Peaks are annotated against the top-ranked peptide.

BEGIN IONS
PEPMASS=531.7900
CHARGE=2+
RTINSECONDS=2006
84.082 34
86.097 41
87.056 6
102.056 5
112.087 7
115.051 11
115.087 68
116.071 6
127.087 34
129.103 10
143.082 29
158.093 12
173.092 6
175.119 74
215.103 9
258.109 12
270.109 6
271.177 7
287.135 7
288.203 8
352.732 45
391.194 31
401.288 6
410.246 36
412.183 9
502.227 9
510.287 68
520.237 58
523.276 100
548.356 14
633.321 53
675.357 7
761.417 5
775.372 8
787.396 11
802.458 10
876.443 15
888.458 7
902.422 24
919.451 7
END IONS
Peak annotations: y1 = 175.12 | y2 = 288.20 | y3 = 401.29 | y4 = 548.36 | b7 = 775.37 | b8 = 888.46 | y1-17 = 158.09 | y2-17 = 271.18 | precursor-17^2 = 523.28 | L/I immonium = 86.10 | R-17 immonium = 112.09
Ranked matches:
  [Carbamyl]-QQGGTFILR (85%)
  anything else (15%)
Modified residues: carbamylation on the N-terminus
Elemental formula: C46H75N15O14
Explained intensity: 31%
Taxon: Candidatus Nitrospira
Residues the ladder does not order: Q1-T5

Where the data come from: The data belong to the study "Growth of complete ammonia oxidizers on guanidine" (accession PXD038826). Organism of origin: Candidatus Nitrospira inopinata. The enzyme used for digestion was trypsin. These are HCD spectra acquired on Q Exactive HF.